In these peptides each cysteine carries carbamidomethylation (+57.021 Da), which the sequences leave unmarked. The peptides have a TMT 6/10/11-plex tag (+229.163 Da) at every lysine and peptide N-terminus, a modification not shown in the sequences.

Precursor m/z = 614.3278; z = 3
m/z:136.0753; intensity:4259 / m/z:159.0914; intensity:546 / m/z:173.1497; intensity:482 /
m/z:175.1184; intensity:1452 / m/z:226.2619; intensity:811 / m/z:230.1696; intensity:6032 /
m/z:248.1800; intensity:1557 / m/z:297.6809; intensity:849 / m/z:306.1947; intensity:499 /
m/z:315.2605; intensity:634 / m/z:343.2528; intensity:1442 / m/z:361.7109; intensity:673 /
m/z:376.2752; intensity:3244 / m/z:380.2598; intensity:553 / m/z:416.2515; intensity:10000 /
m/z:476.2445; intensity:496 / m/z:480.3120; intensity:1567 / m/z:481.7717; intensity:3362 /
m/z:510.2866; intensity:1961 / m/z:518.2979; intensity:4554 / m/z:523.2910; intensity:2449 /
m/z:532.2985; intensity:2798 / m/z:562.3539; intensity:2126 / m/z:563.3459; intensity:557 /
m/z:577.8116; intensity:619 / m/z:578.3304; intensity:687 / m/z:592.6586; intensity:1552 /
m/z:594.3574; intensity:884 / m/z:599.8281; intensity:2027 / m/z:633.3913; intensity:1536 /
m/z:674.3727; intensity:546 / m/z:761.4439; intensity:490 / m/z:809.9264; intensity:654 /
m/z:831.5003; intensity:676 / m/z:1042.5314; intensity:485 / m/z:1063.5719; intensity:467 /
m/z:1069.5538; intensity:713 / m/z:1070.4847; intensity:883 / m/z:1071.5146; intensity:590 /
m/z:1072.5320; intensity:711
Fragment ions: whole tag = 230.1696, y1 = 376.2752, y2 = 562.3539, b2 = 480.3120, y3 = 633.3913, b1 = 343.2528, b3 = 594.3574, b3^2 = 297.6809, b4^2 = 361.7109, a1 = 315.2605, Imm-W = 159.0914, b6^2 = 476.2445, y4 = 761.4439
Interpretation: IHNQNN(+0.98)EQAWK
Confidence: possible
Alternative assignments: IHNQN(+0.98)NEQAWK, possible
Too few site-determining ions to place the modification firmly.
From protein: Holocytochrome c-type synthase (HCCS, P53701)
Residues: 153-163
Precursor neutral mass: 1839.962 Da

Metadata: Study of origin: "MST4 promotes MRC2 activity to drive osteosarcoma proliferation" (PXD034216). Sample: Homo sapiens. Sample details: strain: SaOS-2; material: osteosarcoma cells; tmt mix: MST4 overexpression and empty vector control, three replicates each. Proteins were proteolysed with trypsin. Acquisition: HCD on Orbitrap Fusion.